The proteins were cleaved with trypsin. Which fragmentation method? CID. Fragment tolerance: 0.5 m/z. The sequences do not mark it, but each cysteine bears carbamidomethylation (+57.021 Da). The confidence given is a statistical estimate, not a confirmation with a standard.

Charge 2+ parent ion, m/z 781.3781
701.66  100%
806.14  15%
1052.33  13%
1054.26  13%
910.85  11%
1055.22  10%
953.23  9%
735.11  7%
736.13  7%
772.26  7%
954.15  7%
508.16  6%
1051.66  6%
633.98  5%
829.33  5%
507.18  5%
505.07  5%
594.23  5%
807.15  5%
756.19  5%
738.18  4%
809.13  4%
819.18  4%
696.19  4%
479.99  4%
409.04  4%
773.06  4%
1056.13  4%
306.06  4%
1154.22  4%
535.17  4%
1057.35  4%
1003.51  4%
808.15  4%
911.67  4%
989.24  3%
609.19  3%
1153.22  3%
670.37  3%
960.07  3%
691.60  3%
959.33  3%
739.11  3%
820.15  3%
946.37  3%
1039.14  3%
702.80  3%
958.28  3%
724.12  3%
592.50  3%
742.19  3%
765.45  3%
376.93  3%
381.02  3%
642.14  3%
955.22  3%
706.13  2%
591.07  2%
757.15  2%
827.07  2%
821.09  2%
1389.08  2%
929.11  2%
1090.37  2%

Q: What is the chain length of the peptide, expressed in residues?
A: 14 amino acid residues.

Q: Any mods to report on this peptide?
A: No.

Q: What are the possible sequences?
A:
* GFGFVTFATEQAMR - 0.99

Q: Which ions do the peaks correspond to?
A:
306.06,y2
376.93,y3
381.02,a4
409.04,b4
479.99,a5
505.07,y4
508.16,b5
591.07,b6-H2O
609.19,b6
633.98,y5
735.11,y6
738.18,b7-H2O
756.19,b7
757.15,b7 isotope
772.26,precursor-H2O^2
806.14,y7
807.15,y7 isotope
809.13,b8-H2O
953.23,y8
954.15,y8 isotope
1054.26,y9
1055.22,y9 isotope